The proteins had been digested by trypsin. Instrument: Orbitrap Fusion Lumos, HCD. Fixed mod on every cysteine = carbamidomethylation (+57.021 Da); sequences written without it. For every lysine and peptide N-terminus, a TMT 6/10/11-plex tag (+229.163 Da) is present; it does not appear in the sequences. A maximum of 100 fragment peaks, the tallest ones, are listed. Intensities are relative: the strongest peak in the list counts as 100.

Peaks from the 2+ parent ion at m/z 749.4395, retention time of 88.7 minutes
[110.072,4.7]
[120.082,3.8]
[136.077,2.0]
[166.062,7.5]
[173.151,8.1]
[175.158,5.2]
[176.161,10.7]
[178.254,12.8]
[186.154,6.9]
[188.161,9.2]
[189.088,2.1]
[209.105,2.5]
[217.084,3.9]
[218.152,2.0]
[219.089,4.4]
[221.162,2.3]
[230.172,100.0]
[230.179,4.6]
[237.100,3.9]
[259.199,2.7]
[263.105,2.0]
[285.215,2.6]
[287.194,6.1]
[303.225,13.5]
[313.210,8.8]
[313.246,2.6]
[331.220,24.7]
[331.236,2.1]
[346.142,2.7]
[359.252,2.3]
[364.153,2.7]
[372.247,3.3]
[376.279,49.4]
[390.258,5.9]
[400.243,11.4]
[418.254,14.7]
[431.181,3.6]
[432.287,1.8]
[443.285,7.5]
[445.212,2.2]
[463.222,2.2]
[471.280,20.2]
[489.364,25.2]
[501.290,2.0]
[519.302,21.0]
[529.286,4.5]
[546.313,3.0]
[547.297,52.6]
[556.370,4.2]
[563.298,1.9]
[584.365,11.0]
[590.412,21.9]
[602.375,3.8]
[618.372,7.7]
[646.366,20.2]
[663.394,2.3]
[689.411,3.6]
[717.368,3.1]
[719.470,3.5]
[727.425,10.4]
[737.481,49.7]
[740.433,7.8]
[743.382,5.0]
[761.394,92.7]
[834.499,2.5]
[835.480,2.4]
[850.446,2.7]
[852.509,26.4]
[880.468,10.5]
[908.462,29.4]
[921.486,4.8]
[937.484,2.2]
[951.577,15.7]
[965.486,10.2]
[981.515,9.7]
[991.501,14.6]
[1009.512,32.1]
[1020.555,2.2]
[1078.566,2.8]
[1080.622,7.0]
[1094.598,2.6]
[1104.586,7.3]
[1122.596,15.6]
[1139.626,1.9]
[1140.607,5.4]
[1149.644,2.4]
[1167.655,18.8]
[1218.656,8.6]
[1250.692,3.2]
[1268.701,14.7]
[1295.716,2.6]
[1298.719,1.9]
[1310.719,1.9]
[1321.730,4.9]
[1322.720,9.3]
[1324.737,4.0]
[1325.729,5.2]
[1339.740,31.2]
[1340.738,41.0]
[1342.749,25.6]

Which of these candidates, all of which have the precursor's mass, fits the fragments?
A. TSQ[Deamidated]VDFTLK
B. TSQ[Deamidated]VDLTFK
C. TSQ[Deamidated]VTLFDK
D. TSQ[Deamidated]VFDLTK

A, i.e. TSQ[Deamidated]VDFTLK. Counting the matched b and y ions gives 16 for A, 12 for B, 10 for C and 12 for D.

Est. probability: 99%
Fragment ions:
imm(F) 120.082
internal-SQ[Deamidated]-CO 189.088
internal-SQ[Deamidated] 217.084
intact tag 230.172
internal-DF 263.105
a1+ 303.225
b1+ 331.220
internal-DFT-H2O 346.142
y1-NH3+ 359.252
internal-DFT 364.153
y1+ 376.279
a2+ 390.258
b2-H2O+ 400.243
b2+ 418.254
internal-SQ[Deamidated]VD 431.181
internal-VDFT 463.222
y2+ 489.364
a3+ 519.302
b3-H2O+ 529.286
b3+ 547.297
y3+ 590.412
a4+ 618.372
b4+ 646.366
y4-H2O+ 719.470
y4+ 737.481
precursor-H2O++ 740.433
b5-H2O+ 743.382
b5+ 761.394
y5-H2O+ 834.499
y5-NH3+ 835.480
y5+ 852.509
a6+ 880.468
b6+ 908.462
y6+ 951.577
a7+ 981.515
b7-H2O+ 991.501
b7+ 1009.512
y7+ 1080.622
a8+ 1094.598
b8-H2O+ 1104.586
b8+ 1122.596
y8-H2O+ 1149.644
y8+ 1167.655